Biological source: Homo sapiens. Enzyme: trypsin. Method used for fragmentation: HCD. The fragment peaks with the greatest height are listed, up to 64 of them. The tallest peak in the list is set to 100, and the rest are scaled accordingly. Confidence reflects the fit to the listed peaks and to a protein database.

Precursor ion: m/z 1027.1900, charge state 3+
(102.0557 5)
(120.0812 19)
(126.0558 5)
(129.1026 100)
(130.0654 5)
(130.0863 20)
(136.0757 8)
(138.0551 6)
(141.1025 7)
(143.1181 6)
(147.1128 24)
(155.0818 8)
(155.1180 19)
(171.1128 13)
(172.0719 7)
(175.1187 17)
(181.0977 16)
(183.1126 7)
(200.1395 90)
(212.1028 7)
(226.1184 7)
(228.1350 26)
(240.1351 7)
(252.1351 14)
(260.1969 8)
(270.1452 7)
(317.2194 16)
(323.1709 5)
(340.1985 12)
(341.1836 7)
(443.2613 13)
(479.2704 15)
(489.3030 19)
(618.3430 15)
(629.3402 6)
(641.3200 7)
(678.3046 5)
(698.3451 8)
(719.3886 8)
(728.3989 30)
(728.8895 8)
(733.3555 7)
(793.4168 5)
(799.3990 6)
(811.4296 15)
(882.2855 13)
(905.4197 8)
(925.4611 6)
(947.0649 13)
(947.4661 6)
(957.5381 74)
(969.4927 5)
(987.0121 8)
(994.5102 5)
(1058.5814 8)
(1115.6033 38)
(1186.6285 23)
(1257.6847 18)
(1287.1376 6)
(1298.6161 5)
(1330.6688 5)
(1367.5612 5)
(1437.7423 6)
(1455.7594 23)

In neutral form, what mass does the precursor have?
By the relation M = (m/z − 1.00728) × 3, M is 3078.548 Da.

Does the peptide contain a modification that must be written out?
Yes. On the peptide: oxidation on M5.

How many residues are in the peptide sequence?
The peptide has 29 residues.

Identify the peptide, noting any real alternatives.
NIKSM(ox)WEKGNVFSSPTAAGTPNKETAGLK
Chance of being right: 99%

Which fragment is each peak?
ion	m/z
E immonium	102.0557
F immonium	120.0812
y1-H2O	129.1026
y1-NH3	130.0863
GL-CO internal	143.1181
y1	147.1128
GL internal	171.1128
GN internal	172.0719
a2	200.1395
PN internal	212.1028
b2	228.1350
PTA-H2O internal	252.1351
y2	260.1969
PTA internal	270.1452
y3	317.2194
PNK internal	340.1985
PTAA internal	341.1836
b4	443.2613
y9²⁺	479.2704
y5	489.3030
y6	618.3430
y13²⁺	629.3402
y15-H2O²⁺	719.3886
y15²⁺	728.3989
b7	905.4197
b17²⁺	947.4661
y9	957.5381
y20-NH3²⁺	987.0121
y10	1058.5814
y11	1115.6033
y12	1186.6285
y13	1257.6847
b24-H2O²⁺	1287.1376
y15	1455.7594